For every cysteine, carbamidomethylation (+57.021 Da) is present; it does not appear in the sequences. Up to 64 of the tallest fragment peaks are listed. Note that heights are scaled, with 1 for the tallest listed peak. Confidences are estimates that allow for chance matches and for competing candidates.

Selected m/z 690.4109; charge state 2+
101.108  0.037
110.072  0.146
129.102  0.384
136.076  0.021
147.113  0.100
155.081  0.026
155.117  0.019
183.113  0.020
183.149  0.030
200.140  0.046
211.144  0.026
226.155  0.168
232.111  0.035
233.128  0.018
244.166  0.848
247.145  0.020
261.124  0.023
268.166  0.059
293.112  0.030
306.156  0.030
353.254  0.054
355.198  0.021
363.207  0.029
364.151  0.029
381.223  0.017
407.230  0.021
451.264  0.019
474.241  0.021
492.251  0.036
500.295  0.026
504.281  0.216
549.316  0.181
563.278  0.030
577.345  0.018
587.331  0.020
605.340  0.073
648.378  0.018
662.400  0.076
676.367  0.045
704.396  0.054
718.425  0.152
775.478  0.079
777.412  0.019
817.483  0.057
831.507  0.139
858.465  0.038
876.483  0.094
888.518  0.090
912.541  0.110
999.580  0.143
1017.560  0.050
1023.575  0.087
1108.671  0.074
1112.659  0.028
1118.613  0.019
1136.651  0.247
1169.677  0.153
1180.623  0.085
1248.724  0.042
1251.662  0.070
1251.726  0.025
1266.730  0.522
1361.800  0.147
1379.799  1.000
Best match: IPGLSHLLPAHPK
ID confidence: 0.99
Lower-ranked matches: -
Mods: none; Matched intensity: 57%; Bonds covered: 10 of 12; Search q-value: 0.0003
Labelled peaks:
imm K	101.11
imm H	110.07
y1-H2O	129.10
y1	147.11
internal-PG	155.08
a2	183.15
b2	211.14
y2-H2O	226.16
y2	244.17
b3	268.17
internal-PAH	306.16
internal-PGLS	355.20
y3	381.22
internal-LSHL	451.26
y5	549.32
a6	577.35
b6-H2O	587.33
b6	605.34
y6	662.40
b7	718.43
y7	775.48
b8	831.51
y8	912.54
y10	1112.66
b11	1136.65
y11	1169.68
y12-H2O	1248.72
y12	1266.73

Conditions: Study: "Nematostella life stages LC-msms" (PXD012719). The sample was sourced from Nematostella vectensis. The protease used was trypsin. Acquired on Q Exactive. Processing: isotope clusters collapsed and converted to charge 1; other peaks left as measured.